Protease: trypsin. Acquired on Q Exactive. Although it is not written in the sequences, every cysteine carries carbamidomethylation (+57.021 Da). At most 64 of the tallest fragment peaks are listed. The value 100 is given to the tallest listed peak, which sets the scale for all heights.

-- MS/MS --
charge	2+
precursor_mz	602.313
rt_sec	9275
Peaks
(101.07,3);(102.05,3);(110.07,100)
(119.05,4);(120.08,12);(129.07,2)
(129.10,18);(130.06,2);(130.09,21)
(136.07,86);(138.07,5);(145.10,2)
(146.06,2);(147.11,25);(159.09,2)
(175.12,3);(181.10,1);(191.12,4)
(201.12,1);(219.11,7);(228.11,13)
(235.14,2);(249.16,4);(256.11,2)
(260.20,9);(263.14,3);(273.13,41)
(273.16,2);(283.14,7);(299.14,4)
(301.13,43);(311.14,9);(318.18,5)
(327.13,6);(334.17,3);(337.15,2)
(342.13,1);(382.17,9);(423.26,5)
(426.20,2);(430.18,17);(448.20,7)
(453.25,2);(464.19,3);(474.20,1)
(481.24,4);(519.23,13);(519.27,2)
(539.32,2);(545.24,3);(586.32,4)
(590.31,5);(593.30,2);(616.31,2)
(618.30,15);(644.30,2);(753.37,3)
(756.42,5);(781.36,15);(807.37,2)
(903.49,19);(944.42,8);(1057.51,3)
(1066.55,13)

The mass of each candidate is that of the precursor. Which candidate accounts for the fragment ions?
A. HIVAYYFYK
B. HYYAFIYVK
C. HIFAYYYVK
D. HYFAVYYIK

D, sequence HYFAVYYIK. Count of matched b and y ions: 3 for A, 6 for B, 3 for C and 14 for D.

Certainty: almost certain
Interpreted peaks:
110.07: H immonium
120.08: F immonium
129.10: y1-H2O
130.09: y1-NH3
136.07: Y immonium
147.11: y1
191.12: int. FA-CO
219.11: int. FA
235.14: int. VY-CO
260.20: y2
263.14: int. VY
273.13: a2
283.14: int. YF-CO
299.14: int. YY-CO
301.13: b2
311.14: int. YF
318.18: int. FAV
327.13: int. YY
334.17: int. AVY
382.17: int. YFA
423.26: y3
426.20: int. VYY
430.18: b3-H2O
448.20: b3
481.24: int. YFAV
519.23: b4
586.32: y4
590.31: a5
593.30: prec-H2O++
618.30: b5
753.37: a6
756.42: y6
781.36: b6
903.49: y7
944.42: b7
1057.51: b8
1066.55: y8